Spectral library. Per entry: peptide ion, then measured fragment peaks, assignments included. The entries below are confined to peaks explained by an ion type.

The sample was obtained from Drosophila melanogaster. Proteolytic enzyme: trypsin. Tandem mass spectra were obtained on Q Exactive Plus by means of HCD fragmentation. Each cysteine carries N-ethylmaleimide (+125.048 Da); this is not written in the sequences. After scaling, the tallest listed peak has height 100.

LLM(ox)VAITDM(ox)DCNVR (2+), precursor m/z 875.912
mass=175.119, height=65 <y1>
mass=199.181, height=20 <a2>
mass=227.176, height=30 <b2>
mass=274.187, height=14 <y2>
mass=310.212, height=14 <b3-CH4SO>
mass=318.148, height=29 <int M(ox)VA>
mass=360.195, height=13 <int LM(ox)V>
mass=374.211, height=98 <b3>
mass=431.233, height=33 <int LM(ox)VA>
mass=473.279, height=27 <b4>
mass=480.318, height=15 <b5-CH4SO>
mass=516.322, height=13 <a5>
mass=544.316, height=46 <b5>
mass=593.403, height=12 <b6-CH4SO>
mass=616.287, height=19 <y4>
mass=878.349, height=18 <y6>
mass=929.378, height=16 <y7-CH4SO>
mass=993.375, height=31 <y7>
mass=1030.428, height=32 <y8-CH4SO>
mass=1094.424, height=100 <y8>
mass=1143.515, height=35 <y9-CH4SO>
mass=1207.506, height=71 <y9>
mass=1214.547, height=39 <y10-CH4SO>
mass=1278.547, height=94 <y10>
mass=1313.614, height=27 <y11-CH4SO>
mass=1377.614, height=48 <y11>
Reliability: firm